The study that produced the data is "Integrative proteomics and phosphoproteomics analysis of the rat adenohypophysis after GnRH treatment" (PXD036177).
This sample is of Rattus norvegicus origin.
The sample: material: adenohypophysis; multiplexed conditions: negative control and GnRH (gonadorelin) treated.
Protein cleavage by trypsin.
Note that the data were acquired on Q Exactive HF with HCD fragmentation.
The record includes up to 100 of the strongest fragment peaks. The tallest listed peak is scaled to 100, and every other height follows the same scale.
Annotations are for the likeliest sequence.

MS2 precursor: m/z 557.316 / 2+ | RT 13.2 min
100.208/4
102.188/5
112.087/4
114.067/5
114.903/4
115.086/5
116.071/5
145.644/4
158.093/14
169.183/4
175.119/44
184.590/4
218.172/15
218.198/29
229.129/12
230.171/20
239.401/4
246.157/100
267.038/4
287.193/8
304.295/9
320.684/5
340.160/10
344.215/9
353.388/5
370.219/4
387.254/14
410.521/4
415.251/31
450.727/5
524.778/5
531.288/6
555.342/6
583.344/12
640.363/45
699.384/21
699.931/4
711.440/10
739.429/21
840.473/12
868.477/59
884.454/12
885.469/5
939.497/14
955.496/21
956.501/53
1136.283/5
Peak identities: [(175.119, "y1 +R"), (246.157, "y2 +A"), (531.288, "y5 +GVE"), (699.384, "y7 +PA"), (287.193, "b1 +(tmt)-G"), (344.215, "b2 +G"), (415.251, "b3 +A"), (583.344, "b5 +PA"), (640.363, "b6 +G"), (739.429, "b7 +V"), (868.477, "b8 +E"), (939.497, "b9 +A"), (158.093, "y1-NH3"), (229.129, "y2-NH3"), (387.254, "a3"), (711.440, "a7"), (112.087, "immonium R-NH3"), (230.171, "cleaved tag")]
Leading candidate: (tmt)-GGAPAGVEAR
Est. probability: 0.99
Other possibilities: none
Modifications: a TMT 6/10/11-plex tag on the N-terminus
Elemental formula: C44[13C]4H81N14[15N]O15
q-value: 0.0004
Protein's organism: Rattus norvegicus
Residues the ladder does not order: P4-A5